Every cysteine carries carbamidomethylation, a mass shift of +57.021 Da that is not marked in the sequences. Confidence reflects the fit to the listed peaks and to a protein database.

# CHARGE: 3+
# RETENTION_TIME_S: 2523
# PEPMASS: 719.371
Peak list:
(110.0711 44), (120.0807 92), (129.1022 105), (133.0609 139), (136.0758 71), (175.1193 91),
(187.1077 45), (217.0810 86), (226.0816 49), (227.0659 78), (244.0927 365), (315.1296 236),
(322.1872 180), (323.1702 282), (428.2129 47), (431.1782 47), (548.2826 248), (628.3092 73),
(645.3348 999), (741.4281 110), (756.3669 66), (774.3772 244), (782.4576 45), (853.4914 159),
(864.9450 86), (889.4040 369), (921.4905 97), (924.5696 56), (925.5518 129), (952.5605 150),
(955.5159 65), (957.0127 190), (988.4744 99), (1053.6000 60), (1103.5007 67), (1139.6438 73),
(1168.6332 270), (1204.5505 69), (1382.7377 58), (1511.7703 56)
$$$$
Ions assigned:
120.0807 → imm. F
175.1193 → y1
217.0810 → internal-TD
226.0816 → b2-18
227.0659 → b2-17
244.0927 → b2
315.1296 → b3
322.1872 → y2
323.1702 → y5(2+)
428.2129 → b4
431.1782 → internal-TDVD
548.2826 → y4
628.3092 → y5-17
645.3348 → y5
756.3669 → y6-18
774.3772 → y6
782.4576 → b7
853.4914 → b8
864.9450 → y15(2+)
889.4040 → y7
921.4905 → y16(2+)
952.5605 → b9
957.0127 → y17(2+)
988.4744 → y8
1053.6000 → b10
1103.5007 → y9
1168.6332 → b11
1204.5505 → y10
1382.7377 → b13
1511.7703 → b14
First choice: DQAIVRVAVTDVDEPPEFR (0.99)
Mods: none; Explained intensity: 86%; Backbone bonds with an ion: 14 of 18; Stretches of unproven order: D1-Q2, V5-V7, P16-E17

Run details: Fragment ions were generated by HCD. Origin: chemical peptide synthesis.